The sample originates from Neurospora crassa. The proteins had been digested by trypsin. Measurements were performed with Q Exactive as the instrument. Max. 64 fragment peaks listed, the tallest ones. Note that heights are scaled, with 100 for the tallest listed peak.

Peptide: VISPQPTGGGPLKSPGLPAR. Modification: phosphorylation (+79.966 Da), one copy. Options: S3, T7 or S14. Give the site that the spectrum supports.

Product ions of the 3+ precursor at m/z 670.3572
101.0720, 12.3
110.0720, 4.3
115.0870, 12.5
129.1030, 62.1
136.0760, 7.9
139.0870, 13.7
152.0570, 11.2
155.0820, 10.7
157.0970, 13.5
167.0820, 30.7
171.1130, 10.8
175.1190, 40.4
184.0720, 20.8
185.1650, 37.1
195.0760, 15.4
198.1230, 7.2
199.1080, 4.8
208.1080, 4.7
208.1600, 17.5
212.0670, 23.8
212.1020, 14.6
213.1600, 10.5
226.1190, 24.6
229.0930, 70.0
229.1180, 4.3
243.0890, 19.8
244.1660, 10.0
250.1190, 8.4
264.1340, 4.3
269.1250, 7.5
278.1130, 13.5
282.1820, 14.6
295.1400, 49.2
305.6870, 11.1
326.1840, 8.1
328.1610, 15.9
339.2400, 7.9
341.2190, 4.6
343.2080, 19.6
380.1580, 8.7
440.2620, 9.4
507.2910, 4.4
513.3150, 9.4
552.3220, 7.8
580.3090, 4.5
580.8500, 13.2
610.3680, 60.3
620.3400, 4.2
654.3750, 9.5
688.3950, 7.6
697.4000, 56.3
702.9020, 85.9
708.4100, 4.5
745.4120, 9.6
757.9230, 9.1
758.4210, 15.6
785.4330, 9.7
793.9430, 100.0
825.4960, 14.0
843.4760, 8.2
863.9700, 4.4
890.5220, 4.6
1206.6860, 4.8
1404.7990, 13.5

The location is S3: VIS(+79.97)PQPTGGGPLKSPGLPAR. Ion(s) y14^2+ at 654.3750, y15^2+ at 702.9020 and y15 at 1404.7990: match for S3, no match for T7. The assignment to S3 agrees with y7 at 697.4000, y15^2+ at 702.9020 and y8 at 825.4960, while the assignment to S14 does not.

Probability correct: 99%
What each peak is: immonium Q 101.0720; y1 175.1190; a2 185.1650; int. GGP 212.1020; b2 213.1600; int. GGGP 269.1250; b3-H3PO4 282.1820; y6^2+ 305.6870; y3-NH3 326.1840; int. PLK 339.2400; y3 343.2080; b3 380.1580; b5-H3PO4 507.2910; y5 513.3150; y6 610.3680; y14^2+ 654.3750; y7 697.4000; y15^2+ 702.9020; y16-H2O^2+ 757.9230; y16-NH3^2+ 758.4210; y8 825.4960; y13 1206.6860; y15 1404.7990